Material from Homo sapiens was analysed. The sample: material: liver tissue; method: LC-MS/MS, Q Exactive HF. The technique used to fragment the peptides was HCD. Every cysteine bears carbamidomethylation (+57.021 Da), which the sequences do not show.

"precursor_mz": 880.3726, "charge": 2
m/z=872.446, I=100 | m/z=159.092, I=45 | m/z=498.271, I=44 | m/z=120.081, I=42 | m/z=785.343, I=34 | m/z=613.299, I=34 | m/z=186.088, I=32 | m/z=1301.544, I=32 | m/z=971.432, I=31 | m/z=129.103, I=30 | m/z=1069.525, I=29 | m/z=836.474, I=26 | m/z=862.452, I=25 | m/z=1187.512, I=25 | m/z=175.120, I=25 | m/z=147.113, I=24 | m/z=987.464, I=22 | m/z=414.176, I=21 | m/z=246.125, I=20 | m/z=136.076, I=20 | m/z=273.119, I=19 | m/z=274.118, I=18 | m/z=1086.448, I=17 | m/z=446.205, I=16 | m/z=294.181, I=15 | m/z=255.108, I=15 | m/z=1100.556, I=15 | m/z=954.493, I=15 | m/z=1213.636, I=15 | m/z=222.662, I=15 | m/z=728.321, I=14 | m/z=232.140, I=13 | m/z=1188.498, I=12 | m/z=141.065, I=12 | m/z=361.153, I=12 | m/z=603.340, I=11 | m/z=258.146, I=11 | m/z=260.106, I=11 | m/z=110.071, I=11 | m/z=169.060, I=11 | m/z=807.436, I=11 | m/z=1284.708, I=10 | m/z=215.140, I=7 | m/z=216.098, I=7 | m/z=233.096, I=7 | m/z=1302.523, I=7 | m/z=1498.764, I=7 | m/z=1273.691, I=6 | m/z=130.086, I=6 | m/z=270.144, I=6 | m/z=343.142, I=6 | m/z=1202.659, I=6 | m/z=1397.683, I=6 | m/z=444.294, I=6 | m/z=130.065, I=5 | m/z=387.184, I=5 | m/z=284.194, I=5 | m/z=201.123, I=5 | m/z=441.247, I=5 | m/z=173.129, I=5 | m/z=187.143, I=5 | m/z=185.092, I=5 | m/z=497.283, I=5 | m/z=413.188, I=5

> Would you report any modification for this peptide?
Yes, the peptide carries deamidation on N11.

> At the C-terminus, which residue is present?
It is lysine (K).

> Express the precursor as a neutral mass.
In daltons, 1758.731, from (m/z − 1.00728) × 2.

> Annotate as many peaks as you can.
120.081,imm F
129.103,y(1)-H2O
130.086,y(1)-NH3
147.113,y(1)
159.092,imm W
169.060,b(2)-NH3
186.088,b(2)
216.098,NT internal
246.125,SW-CO internal
255.108,b(3)-H2O
273.119,b(3)
274.118,SW internal
294.181,y(2)
441.247,y(3)
498.271,y(4)
613.299,y(5)
728.321,y(6)
785.343,y(7)
971.432,y(8)
1086.448,y(9)
1187.512,y(10)
1301.544,y(11)

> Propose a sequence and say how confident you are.
ANSWNTDWGDN[Deamidated]GFFK
ID confidence: 99%

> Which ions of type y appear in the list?
y1, y2, y3, y4, y5, y6, y7, y8, y9, y10 and y11.

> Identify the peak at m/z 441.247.
Assignment for m/z 441.247: y(3), i.e. the last 3 residues (FFK), charge 1+.